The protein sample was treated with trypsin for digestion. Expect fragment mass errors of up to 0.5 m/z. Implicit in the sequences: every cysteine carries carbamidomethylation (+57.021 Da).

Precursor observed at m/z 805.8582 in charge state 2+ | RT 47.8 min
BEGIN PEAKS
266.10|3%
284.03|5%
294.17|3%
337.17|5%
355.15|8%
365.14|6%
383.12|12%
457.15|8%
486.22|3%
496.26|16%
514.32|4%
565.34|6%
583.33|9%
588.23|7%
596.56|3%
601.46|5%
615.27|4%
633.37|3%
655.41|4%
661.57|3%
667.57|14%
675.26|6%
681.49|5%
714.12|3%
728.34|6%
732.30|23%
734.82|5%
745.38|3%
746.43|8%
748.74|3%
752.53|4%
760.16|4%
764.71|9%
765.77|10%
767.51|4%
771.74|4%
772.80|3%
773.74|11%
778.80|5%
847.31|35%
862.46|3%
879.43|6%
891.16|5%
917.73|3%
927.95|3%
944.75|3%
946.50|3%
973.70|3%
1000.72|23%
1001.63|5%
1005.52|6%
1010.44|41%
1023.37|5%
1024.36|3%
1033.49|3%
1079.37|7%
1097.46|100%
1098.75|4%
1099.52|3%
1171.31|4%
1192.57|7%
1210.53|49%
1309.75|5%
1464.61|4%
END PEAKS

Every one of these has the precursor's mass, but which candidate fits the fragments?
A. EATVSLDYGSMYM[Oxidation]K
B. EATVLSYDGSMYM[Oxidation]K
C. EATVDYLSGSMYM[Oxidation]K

B = EATVLSYDGSMYM[Oxidation]K.

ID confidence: fairly high
Peak identities:
294.17 → y(2)
457.15 → y(3)
588.23 → y(4)
675.26 → y(5)
732.30 → y(6)
847.31 → y(7)
1010.44 → y(8)
1097.46 → y(9)
1210.53 → y(10)
655.41 → y(11) 2+
514.32 → b(5)
601.46 → b(6)
879.43 → b(8)
1023.37 → b(10)
1079.37 → y(9)-H2O
1192.57 → y(10)-H2O
284.03 → b(3)-H2O
383.12 → b(4)-H2O
496.26 → b(5)-H2O
583.33 → b(6)-H2O
746.43 → b(7)-H2O
1005.52 → b(10)-H2O
486.22 → a(5)
1024.36 → b(10) iso1